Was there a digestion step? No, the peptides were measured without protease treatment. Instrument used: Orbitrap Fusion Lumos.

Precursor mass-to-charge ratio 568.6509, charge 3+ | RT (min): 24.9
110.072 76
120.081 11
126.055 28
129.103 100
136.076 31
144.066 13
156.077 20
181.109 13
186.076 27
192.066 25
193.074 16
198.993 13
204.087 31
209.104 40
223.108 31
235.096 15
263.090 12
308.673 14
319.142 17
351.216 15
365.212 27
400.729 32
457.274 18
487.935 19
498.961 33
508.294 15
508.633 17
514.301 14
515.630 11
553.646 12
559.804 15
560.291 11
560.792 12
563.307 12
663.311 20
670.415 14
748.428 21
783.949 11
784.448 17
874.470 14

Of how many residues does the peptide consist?
The peptide is 16 residues long.

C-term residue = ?
Tyrosine (Y).

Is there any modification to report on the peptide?
No modifications to list.

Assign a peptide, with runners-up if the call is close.
HAKAAHLALKSAVSHY, probability 0.99

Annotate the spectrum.
110.072 immonium H | 136.076 immonium Y | 181.109 a2 | 209.104 b2 | 308.673 b6²⁺ | 319.142 y2 | 365.212 b7²⁺ | 400.729 b8²⁺ | 457.274 b9²⁺ | 663.311 y6 | 748.428 y14²⁺ | 783.949 y15²⁺ | 784.448 y15²⁺ iso1

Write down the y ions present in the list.
y2, y6, y14 and y15.